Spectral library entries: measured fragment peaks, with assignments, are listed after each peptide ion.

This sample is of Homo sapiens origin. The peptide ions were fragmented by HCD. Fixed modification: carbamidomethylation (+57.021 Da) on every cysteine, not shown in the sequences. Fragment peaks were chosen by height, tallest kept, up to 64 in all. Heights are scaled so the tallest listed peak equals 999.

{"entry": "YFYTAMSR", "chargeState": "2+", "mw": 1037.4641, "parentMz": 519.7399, "peakList": [[72.082,53],[74.061,10,"immonium T"],[84.045,24],[84.082,26],[86.097,211],[91.055,11],[102.056,20],[104.053,16,"immonium M"],[110.072,26],[119.049,15],[120.081,357,"immonium F"],[129.102,46],[136.076,986,"immonium Y"],[147.113,22],[158.093,10,"y1-17"],[173.092,15,"int(TA)"],[173.128,24],[175.119,54,"y1"],[185.165,15],[191.118,29],[192.102,10],[199.181,41],[201.087,11],[201.123,17],[213.160,13],[219.112,17],[227.176,14],[231.112,10],[237.122,29,"int(YT-28)"],[245.125,18,"y2-17"],[249.124,15],[262.151,23,"y2"],[265.118,24,"int(YT)"],[283.144,905,"y5^2+"],[299.061,25],[311.139,287,"b2"],[318.145,12,"int(YTA-18)"],[336.156,11,"int(YTA)"],[355.668,22,"y6-18^2+"],[364.675,11,"y6^2+"],[376.164,13,"y3-17"],[393.191,59,"y3"],[429.202,24,"y7-18^2+"],[464.228,163,"y4"],[474.203,15,"b3"],[479.727,19],[547.263,15,"y5-18"],[560.261,16],[565.276,398,"y5"],[575.254,17,"b4"],[618.343,16],[666.845,21],[684.312,10],[690.348,10],[710.327,57,"y6-18"],[711.320,29,"y6-17"],[728.338,999,"y6"],[760.372,11],[837.451,10],[845.459,22],[857.395,14,"y7-18"],[875.407,184,"y7"]]}
Estimated probability: 99%

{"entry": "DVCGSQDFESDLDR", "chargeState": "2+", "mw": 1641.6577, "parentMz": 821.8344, "peakList": [[120.081,130,"immonium F"],[129.066,117],[129.102,379],[133.043,592,"immonium C(cam)"],[147.113,126],[175.119,375,"y1"],[187.108,611,"a2"],[197.128,92],[199.071,94],[215.102,242,"b2"],[215.139,117],[218.059,226,"int(CG)"],[226.119,216],[240.097,228],[242.149,217],[287.080,94,"int(CGS-18)"],[305.090,267,"int(CGS)"],[313.187,107],[356.192,112],[373.208,544],[375.135,250,"b3"],[403.229,202,"y3"],[433.196,109],[468.292,740],[518.258,218,"y4"],[548.178,115],[605.285,474,"y5"],[654.277,109],[695.415,235],[699.411,129],[705.787,110,"y12-18^2+"],[707.394,185],[714.789,214,"y12^2+"],[724.365,181],[734.327,545,"y6"],[751.047,113],[751.370,108],[768.435,266],[768.932,324],[773.373,96],[804.414,108],[811.402,96],[812.498,230],[858.430,101],[881.395,642,"y7"],[882.410,353],[883.394,333],[956.469,265],[957.487,93],[968.533,125],[992.489,198],[993.003,93],[996.429,641,"y8"],[997.448,243],[1050.004,226],[1082.576,301],[1107.461,352,"y9-17"],[1124.499,451,"y9"],[1153.610,358],[1183.615,239],[1211.506,372,"y10"],[1268.540,999,"y11"],[1295.707,93],[1428.571,321,"y12"]]}
Estimated probability: 99%

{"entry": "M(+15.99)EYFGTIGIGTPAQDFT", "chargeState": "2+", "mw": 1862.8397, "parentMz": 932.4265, "peakList": [[102.055,37,"y1-18"],[110.071,39],[120.080,413,"immonium F"],[126.055,37],[130.049,74],[136.075,198,"immonium Y"],[138.055,118],[147.076,121],[159.091,37],[168.065,66],[169.096,62,"int(PA)"],[179.048,40],[201.123,40],[204.086,87],[235.107,77,"int(DF-28)"],[244.092,83,"int(QD)"],[249.122,41,"y2-18"],[260.159,144],[263.101,79,"int(DF)"],[267.133,129,"y2"],[277.083,144,"b2"],[297.154,223,"int(PAQ)"],[364.149,64,"y3-18"],[412.180,374,"int(PAQD)"],[440.146,302,"b3"],[510.214,56,"y4"],[531.254,80],[552.239,37],[559.252,122,"int(PAQDF)"],[570.250,123],[587.212,125,"b4"],[660.295,112,"y6-18"],[678.306,999,"y6"],[699.305,39],[717.314,113],[727.271,107,"b6-18"],[745.283,96,"b6"],[779.352,101,"y7"],[812.361,37],[817.867,146],[830.365,65,"a7"],[836.375,571,"y8"],[840.357,270,"b7-18"],[858.366,324,"b7"],[883.389,37],[888.477,107],[889.486,165],[896.393,61],[897.374,118,"b8-18"],[915.384,126,"b8"],[923.420,119,"prec-18^2+"],[949.459,33,"y9"],[973.491,85],[974.498,162],[988.470,70,"y10-18"],[1000.477,40,"a9"],[1006.481,449,"y10"],[1010.457,272,"b9-18"],[1028.473,289,"b9"],[1085.489,67,"b10"],[1119.566,69,"y11"],[1168.533,129,"b11-18"],[1186.540,223,"b11"],[1277.628,70,"y13"]]}
Estimated probability: 99%